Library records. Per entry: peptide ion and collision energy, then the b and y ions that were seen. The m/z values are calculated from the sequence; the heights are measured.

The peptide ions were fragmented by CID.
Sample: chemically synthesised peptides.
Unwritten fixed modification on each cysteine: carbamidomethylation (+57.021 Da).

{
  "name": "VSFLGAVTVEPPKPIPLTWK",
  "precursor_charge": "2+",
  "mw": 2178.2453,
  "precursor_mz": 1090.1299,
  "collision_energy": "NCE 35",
  "ions": [[333.192,2,"y2+"],[434.240,3,"y3+"],[504.282,2,"b5+"],[547.324,6,"y4+"],[575.319,7,"b6+"],[588.861,3,"y10++"],[644.377,20,"y5+"],[674.387,11,"b7+"],[702.916,18,"y12++"],[711.903,2,"b14++"],[757.461,9,"y6+"],[775.435,4,"b8+"],[802.974,3,"y14++"],[816.972,2,"b16++"],[838.493,5,"y15++"],[854.513,12,"y7+"],[867.003,12,"y16++"],[873.514,2,"b17++"],[874.503,4,"b9+"],[923.545,11,"y17++"],[982.608,8,"y8+"],[997.080,5,"y18++"],[1003.546,14,"b10+"],[1017.077,7,"b19++"],[1040.596,7,"y19++"],[1079.661,7,"y9+"],[1176.714,100,"y10+"],[1305.757,22,"y11+"],[1404.825,11,"y12+"],[1505.873,29,"y13+"],[1535.883,10,"b15+"],[1604.941,2,"y14+"],[1733.000,5,"y16+"],[1746.020,2,"b17+"],[1846.084,1,"y17+"],[1847.068,2,"b18+"]]
}

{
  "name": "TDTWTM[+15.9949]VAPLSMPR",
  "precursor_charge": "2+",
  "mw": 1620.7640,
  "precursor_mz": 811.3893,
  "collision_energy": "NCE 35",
  "ions": [[272.172,8,"y2+"],[403.212,8,"y3+"],[490.244,12,"y4+"],[504.209,2,"b4+"],[559.788,1,"y10++"],[603.328,1,"y5+"],[605.257,5,"b5+"],[652.828,8,"y11++"],[700.381,100,"y6+"],[703.352,9,"y12++"],[752.292,6,"b6+"],[760.865,1,"y13++"],[771.418,58,"y7+"],[851.360,19,"b7+"],[870.487,16,"y8+"],[922.398,45,"b8+"],[1017.522,15,"y9+"],[1019.450,1,"b9+"],[1118.570,23,"y10+"],[1132.534,7,"b10+"],[1219.566,8,"b11+"],[1304.649,2,"y11+"],[1350.607,12,"b12+"]]
}

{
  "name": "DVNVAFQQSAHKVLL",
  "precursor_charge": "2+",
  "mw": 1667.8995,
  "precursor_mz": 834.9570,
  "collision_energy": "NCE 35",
  "ions": [[329.146,12,"b3+"],[428.214,11,"b4+"],[472.349,5,"y4+"],[499.251,9,"b5+"],[609.408,5,"y5+"],[621.354,2,"y11++"],[646.320,8,"b6+"],[663.333,10,"b12++"],[670.888,3,"y12++"],[680.445,5,"y6+"],[712.868,100,"b13++"],[727.909,7,"y13++"],[767.477,4,"y7+"],[769.410,84,"b14++"],[774.378,4,"b7+"],[777.444,9,"y14++"],[895.536,3,"y8+"],[902.437,4,"b8+"],[989.469,3,"b9+"],[1023.595,4,"y9+"],[1060.506,3,"b10+"],[1170.663,11,"y10+"],[1197.565,9,"b11+"],[1241.700,13,"y11+"],[1325.660,5,"b12+"]]
}